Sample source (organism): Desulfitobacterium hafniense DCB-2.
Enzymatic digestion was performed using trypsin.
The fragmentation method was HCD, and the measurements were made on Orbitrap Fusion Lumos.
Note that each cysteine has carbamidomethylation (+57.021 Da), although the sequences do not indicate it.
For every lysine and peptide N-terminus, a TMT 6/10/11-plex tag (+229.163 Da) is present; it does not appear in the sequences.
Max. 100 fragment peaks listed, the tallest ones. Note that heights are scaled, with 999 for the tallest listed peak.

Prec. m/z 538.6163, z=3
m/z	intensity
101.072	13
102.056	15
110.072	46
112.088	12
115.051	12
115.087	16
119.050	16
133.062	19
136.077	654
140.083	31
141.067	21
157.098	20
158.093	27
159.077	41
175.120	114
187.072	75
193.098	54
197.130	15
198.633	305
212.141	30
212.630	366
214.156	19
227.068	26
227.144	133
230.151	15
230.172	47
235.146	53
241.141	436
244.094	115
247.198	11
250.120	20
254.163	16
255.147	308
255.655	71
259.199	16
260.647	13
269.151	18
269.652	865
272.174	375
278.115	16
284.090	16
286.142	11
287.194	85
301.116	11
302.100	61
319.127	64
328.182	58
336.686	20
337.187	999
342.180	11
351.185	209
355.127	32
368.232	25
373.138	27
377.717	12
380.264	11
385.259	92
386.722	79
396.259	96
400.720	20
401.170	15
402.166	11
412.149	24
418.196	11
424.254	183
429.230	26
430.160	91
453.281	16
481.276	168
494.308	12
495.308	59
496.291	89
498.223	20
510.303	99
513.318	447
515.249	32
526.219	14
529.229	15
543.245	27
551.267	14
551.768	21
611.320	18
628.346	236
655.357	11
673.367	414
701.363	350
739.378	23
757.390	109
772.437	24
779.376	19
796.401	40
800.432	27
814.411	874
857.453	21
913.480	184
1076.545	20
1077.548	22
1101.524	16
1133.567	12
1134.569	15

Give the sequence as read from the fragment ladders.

The 3+ precursor at m/z 538.6163 corresponds to a neutral mass of 1612.827 Da.

The y ions, taken from the C-terminus, build up from water plus a proton (19.018):
y1 175.120: +156.102 = R
y2 272.174: +97.054 = P
y3 385.259: +113.085 = L/I
y4 513.318: +128.059 = Q
y5 628.346: +115.028 = D
y6 757.390: +129.044 = E
y7 814.411: +57.021 = G
y8 913.480: +99.069 = V
y9 1076.545: +163.065 = Y
y10 1133.567: +57.022 = G
Mass difference, last y ion to MH+: 480.27 = tentatively H + N, after taking off the terminal +229.16, order unknown

b series, read from the N-terminus, starting from a proton (1.007):
b1 287.194: +286.187 = G with the terminal +229.16
b2 424.254: +137.060 = H
b3 481.276: +57.022 = G
b5 701.363: +220.087 = tentatively G + Y, order unknown
b6 800.432: +99.069 = V
b7 857.453: +57.021 = G
b9 1101.524: +244.071 = tentatively D + E, or M(+15.99) + P, order unknown

The peptide assignment is GHGGYVGEDQIPR, for which the calculated mass is 1612.816 Da. Note that the steps do not separate L from I.

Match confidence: 99%
Peak annotations: 101.072 is immonium Q, 102.056 is immonium E, 110.072 is immonium H, 112.088 is immonium R-NH3, 115.051 is int(GG), 136.077 is immonium Y, 157.098 is int(VG), 158.093 is y1-NH3, 159.077 is int(GE-CO), 175.120 is y1, 187.072 is int(GE), 212.630 is b2 2+, 230.172 is tag ion, 241.141 is b3 2+, 244.094 is int(DQ), 254.163 is y2-H2O, 255.147 is y2-NH3, 259.199 is a1, 260.647 is b4-H2O 2+, 269.652 is b4 2+, 272.174 is y2, 278.115 is int(GGY), 284.090 is int(GED-H2O), 286.142 is int(VGE), 287.194 is b1, 302.100 is int(GED), 342.180 is b5-H2O 2+, 351.185 is b5 2+, 355.127 is int(EDQ-H2O), 368.232 is y3-NH3, 373.138 is int(EDQ), 385.259 is y3, 396.259 is a2, 400.720 is b6 2+, 401.170 is int(VGED), 424.254 is b2, 429.230 is b7 2+, 430.160 is int(GEDQ), 453.281 is a3, 481.276 is b3, 495.308 is y4-H2O, 496.291 is y4-NH3, 513.318 is y4, 551.267 is b9 2+, 611.320 is y5-NH3, 628.346 is y5, 673.367 is a5, 701.363 is b5, 739.378 is y6-H2O, 757.390 is y6, 772.437 is a6, 796.401 is y7-H2O, 800.432 is b6, 814.411 is y7, 857.453 is b7, 913.480 is y8, 1076.545 is y9, 1077.548 is y9 isotope, 1101.524 is b9, 1133.567 is y10, 1134.569 is y10 isotope